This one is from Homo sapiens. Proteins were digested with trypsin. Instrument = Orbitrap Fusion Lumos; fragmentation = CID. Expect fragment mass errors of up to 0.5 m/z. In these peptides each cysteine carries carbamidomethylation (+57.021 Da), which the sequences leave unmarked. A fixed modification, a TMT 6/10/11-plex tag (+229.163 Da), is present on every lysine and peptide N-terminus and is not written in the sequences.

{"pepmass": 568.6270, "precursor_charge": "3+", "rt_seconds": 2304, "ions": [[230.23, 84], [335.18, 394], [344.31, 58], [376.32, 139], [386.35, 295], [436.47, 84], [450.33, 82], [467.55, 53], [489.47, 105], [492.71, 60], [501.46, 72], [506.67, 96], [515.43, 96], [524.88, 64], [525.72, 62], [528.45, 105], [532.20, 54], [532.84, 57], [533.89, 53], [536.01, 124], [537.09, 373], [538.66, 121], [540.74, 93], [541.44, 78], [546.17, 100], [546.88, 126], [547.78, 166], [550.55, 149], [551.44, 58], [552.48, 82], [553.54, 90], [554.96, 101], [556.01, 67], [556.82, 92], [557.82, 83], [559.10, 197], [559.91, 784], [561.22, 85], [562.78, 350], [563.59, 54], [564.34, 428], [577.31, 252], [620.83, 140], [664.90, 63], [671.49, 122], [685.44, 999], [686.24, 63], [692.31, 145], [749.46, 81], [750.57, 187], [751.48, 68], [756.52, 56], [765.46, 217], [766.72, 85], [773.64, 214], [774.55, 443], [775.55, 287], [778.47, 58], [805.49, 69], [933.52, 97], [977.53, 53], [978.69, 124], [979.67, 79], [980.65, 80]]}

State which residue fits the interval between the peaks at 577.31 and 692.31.
The step is 115.00; aspartate (D) has residue mass 115.03 and matches it.

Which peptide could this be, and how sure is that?
QRQEQIDLECR
Reliability: 99%

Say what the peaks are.
b9^2	685.44
b7^2	564.34
y2	335.18
precursor-18^3	562.78
b4^2	386.35
y4	577.31
b10^2	765.46
y5	692.31
b8^2	620.83
y7	933.52
b6^2	506.67
b5^2	450.33
y6	805.49
y10-18^2	664.90
b10-18^2	756.52
y7^2	467.55

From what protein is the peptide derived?
Nuclear receptor corepressor 1 (NCOR1, O75376), residues 978 to 988.

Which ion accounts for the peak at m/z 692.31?
At m/z 692.31 the ion is y5, which denotes the last 5 residues (DLECR), charge 1+.

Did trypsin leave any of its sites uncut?
Cleavage was missed after R2, for a total of 1.